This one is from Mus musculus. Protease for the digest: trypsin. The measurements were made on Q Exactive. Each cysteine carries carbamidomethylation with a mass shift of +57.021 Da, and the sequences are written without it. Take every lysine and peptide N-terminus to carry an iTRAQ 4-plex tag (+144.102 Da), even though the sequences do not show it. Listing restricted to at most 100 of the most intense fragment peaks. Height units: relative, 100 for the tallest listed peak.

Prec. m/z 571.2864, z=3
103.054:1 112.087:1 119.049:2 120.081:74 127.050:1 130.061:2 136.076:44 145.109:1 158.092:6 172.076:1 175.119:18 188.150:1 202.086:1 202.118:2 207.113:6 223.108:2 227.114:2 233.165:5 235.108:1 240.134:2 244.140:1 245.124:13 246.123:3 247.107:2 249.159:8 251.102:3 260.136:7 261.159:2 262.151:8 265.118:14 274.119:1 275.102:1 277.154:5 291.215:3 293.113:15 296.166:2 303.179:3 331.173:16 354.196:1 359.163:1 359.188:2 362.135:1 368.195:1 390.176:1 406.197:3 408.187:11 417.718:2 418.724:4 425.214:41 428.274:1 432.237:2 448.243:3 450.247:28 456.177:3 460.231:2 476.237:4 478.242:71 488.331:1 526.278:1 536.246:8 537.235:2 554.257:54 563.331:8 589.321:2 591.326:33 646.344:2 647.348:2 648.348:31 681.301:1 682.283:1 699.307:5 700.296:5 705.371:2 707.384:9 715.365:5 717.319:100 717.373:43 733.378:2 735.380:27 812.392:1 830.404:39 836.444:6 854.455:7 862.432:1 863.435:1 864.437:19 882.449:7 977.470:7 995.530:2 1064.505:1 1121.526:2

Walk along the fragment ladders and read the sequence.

The 3+ precursor ion, m/z 571.2864, has neutral mass 1710.837 Da.

y ions: C-terminus first, starting mass water plus a proton (19.018):
y1 175.119: +156.101 = R
y2 262.151: +87.032 = S
y3 425.214: +163.063 = Y
y4 554.257: +129.043 = E
y5 717.319: +163.062 = Y
y6 830.404: +113.085 = L/I
y7 977.470: +147.066 = F
y8 1064.505: +87.035 = S
y9 1121.526: +57.021 = G
The whole peptide (MH+) lies 590.32 above the last y ion, matching residues left unassigned

b ladder, read from the N-terminal end, beginning with a proton (1.007):
b1 260.136: +259.129 = D with the terminal +144.10
b2 331.173: +71.037 = A
b3 478.242: +147.069 = F
b4 591.326: +113.084 = L/I
b5 648.348: +57.022 = G
b6 735.380: +87.032 = S
b7 882.449: +147.069 = F
b8 995.530: +113.081 = L/I

DAFLGSFLYEYSR is the matched peptide, and its calculated mass is 1710.838 Da. The ladders do not distinguish L from I.

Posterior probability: 0.99
Explained peaks:
- 112.09: imm(R-17)
- 120.08: imm(F)
- 136.08: imm(Y)
- 145.11: intact tag
- 158.09: y1-17
- 175.12: y1
- 207.11: int SF-28
- 223.11: int YS-28
- 233.17: int FL-28
- 235.11: int SF
- 244.14: y2-18
- 245.12: y2-17
- 249.16: int LY-28
- 251.10: int YS
- 260.14: b1
- 261.16: int FL
- 262.15: y2
- 265.12: int YE-28
- 275.10: int YE-18
- 277.15: int LY
- 293.11: int YE
- 303.18: a2
- 331.17: b2
- 359.16: y5(2+)
- 406.20: int LYE
- 408.19: y3-17
- 425.21: y3
- 450.25: a3
- 456.18: int YEY
- 460.23: b3-18
- 478.24: b3
- 536.25: y4-18
- 537.24: y4-17
- 554.26: y4
- 563.33: a4
- 591.33: b4
- 648.35: b5
- 699.31: y5-18
- 700.30: y5-17
- 707.38: a6
- 717.32: y5
- 717.37: b6-18
- 735.38: b6
- 812.39: y6-18
- 830.40: y6
- 854.46: a7
- 864.44: b7-18
- 882.45: b7
- 977.47: y7
- 995.53: b8
- 1064.51: y8
- 1121.53: y9